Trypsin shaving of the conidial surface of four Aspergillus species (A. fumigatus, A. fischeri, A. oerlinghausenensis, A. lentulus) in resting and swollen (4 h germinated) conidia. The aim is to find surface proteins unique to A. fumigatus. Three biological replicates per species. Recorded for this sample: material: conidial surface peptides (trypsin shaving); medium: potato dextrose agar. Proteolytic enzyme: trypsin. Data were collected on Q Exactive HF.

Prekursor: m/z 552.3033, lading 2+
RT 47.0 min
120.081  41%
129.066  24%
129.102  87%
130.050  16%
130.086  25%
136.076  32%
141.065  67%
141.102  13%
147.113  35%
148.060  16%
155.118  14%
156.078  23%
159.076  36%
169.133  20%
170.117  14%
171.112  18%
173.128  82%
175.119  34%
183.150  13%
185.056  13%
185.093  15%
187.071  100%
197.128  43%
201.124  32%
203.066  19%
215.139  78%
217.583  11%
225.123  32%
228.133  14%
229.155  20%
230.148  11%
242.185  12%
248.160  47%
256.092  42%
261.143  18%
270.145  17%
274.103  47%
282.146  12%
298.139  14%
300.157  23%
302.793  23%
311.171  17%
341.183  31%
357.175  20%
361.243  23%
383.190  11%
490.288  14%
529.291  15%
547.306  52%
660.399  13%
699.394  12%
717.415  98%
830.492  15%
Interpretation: ADSLGLGELTK (confident, 99%)
Modified residues: none; Monoisotopic mass: 1102.5870 Da; Matched intensity: 47%; Bond coverage: 9 of 10; Measured neutral mass: 1102.592 Da; Termini: one end was not made by the enzyme; Residues the ladder does not order: A1-D2
Ions assigned:
120.081  41% ?
129.066  24% ?
129.102  87% y1-H2O
130.050  16% ?
130.086  25% y1-NH3
136.076  32% ?
141.065  67% ?
141.102  13% ?
147.113  35% y1
148.060  16% ?
155.118  14% ?
156.078  23% ?
159.076  36% a2
169.133  20% ?
170.117  14% ?
171.112  18% ?
173.128  82% ?
175.119  34% ?
183.150  13% ?
185.056  13% ?
185.093  15% ?
187.071  100% b2
197.128  43% ?
201.124  32% ?
203.066  19% ?
215.139  78% ?
217.583  11% ?
225.123  32% ?
228.133  14% int(GLG)
229.155  20% ?
230.148  11% y2-H2O
242.185  12% ?
248.160  47% y2
256.092  42% b3-H2O
261.143  18% ?
270.145  17% ?
274.103  47% b3
282.146  12% int(LGE-H2O)
298.139  14% ?
300.157  23% int(LGE)
302.793  23% ?
311.171  17% ?
341.183  31% ?
357.175  20% int(GLGE)
361.243  23% y3
383.190  11% ?
490.288  14% y4
529.291  15% y5-H2O
547.306  52% y5
660.399  13% y6
699.394  12% y7-H2O
717.415  98% y7
830.492  15% y8